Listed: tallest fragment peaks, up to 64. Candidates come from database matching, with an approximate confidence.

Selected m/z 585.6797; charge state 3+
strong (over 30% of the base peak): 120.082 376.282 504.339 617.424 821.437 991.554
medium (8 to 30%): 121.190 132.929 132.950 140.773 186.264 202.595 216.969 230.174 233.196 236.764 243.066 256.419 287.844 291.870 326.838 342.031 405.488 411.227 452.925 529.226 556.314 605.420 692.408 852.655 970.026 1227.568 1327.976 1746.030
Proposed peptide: [TMT6plex]-FPAFELGFLQK[TMT6plex] (99%)
Modifications: a TMT 6/10/11-plex tag on the N-terminus and a TMT 6/10/11-plex tag on K11; Intensity explained: 55%; Cleavages seen: 6 of 10; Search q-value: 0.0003; Protein match: LanC-like protein 2 (Lancl2, Q9JJK2); Location: 439-449; Species: Mus musculus; Precursor neutral mass: 1754.017 Da; Order taken from the database: F1-F4, L6-G7
Fragment ions: 376.282 -> y1+ | 504.339 -> y2+ | 617.424 -> y3+ | 692.408 -> b4+ | 821.437 -> b5+ | 991.554 -> b7+ | 120.082 -> Imm-F | 230.174 -> intact tag

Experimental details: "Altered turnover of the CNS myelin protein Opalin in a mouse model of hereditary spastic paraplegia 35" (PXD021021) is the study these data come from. Sample source (organism): Mus musculus. Recorded for this sample: material: brain myelin; mixed conditions: wild type and FA2H knockout at 6, 13 and 17 months. Proteins were subjected to digestion with trypsin. Instrument | LTQ Orbitrap Velos. Peaks come from MaxQuant's processed lists, in which most multiply charged fragments are given as 1+.